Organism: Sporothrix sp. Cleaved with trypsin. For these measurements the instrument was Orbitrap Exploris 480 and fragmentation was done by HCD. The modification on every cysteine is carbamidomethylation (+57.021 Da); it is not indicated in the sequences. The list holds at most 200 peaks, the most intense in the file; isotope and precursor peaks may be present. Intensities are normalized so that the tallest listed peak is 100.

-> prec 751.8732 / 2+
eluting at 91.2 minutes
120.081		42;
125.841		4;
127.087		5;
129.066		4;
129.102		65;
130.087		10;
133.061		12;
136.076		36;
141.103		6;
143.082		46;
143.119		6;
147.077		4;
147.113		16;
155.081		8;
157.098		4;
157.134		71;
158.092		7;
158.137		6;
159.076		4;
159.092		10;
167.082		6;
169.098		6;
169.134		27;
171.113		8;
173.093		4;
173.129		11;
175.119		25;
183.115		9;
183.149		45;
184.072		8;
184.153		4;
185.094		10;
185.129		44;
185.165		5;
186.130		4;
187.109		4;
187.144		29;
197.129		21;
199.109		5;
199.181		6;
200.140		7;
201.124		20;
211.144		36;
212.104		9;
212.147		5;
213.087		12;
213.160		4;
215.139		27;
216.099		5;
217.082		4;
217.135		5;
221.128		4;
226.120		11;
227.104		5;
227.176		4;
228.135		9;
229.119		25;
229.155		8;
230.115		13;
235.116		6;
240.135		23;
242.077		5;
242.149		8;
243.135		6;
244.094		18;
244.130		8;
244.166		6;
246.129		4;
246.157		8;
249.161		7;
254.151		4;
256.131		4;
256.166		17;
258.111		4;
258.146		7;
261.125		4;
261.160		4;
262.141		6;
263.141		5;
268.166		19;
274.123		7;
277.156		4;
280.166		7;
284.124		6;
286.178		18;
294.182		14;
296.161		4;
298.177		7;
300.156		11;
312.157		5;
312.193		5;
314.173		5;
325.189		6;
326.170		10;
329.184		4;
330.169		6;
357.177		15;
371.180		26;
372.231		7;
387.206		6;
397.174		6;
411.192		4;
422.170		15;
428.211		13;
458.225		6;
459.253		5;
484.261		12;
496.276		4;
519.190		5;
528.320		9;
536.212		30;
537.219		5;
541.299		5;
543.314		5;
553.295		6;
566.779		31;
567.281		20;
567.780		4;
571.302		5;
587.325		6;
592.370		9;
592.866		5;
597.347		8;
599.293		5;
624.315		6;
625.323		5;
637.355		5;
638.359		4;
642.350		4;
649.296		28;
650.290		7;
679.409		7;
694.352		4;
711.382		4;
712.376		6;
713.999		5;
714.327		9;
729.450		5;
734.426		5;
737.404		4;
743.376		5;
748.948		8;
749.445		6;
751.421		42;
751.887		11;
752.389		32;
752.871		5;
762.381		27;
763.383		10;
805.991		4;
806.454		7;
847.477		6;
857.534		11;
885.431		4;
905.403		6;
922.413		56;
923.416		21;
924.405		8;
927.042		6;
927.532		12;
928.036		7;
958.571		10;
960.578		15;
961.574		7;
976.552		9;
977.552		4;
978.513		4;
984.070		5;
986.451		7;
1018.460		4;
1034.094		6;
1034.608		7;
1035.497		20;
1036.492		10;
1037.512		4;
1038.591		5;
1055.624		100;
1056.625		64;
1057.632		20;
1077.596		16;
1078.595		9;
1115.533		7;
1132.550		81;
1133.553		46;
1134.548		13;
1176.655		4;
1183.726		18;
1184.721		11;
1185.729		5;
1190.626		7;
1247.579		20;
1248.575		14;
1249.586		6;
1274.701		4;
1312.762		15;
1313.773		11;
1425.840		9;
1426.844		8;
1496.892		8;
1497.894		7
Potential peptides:
1. AALDPLCLLNCDK, secure, 99%
Modifications: only the fixed ones
Monoisotopic mass: 1501.7269 Da
Bonds covered: 11 of 12
Observed mass: 1501.732 Da
Order not fixed by the main ion series: none
Identified fragments:
y1-H2O	129.102
y1-NH3	130.087
b2	143.082
y1	147.113
y2-H2O	244.130
b3	256.166
y2	262.141
int(ALD)	300.156
int(LDP)	326.170
int(LCL)	387.206
y3	422.170
int(PLCL)	484.261
y4-NH3	519.190
y4	536.212
y4 iso1	537.219
y9++	566.779
y9++ iso1	567.281
y9++ iso2	567.780
int(PLCLL)	597.347
y5	649.296
int(PLCLLN)	711.382
y6	762.381
y6 iso1	763.383
y7	922.413
y7 iso1	923.416
y8	1035.497
y8 iso1	1036.492
y9-NH3	1115.533
y9	1132.550
y9 iso1	1133.553
y9 iso2	1134.548
y10	1247.579
y10 iso1	1248.575
y10 iso2	1249.586
Probable co-eluting peptide: ALTLDQLALEKPTGANTLLLR/3 at m/z 751.11, with y1 175.119, b2 185.129, b3 286.178, b6 642.350, y9 958.571, y10 1055.624, y12 1312.762, y13 1425.840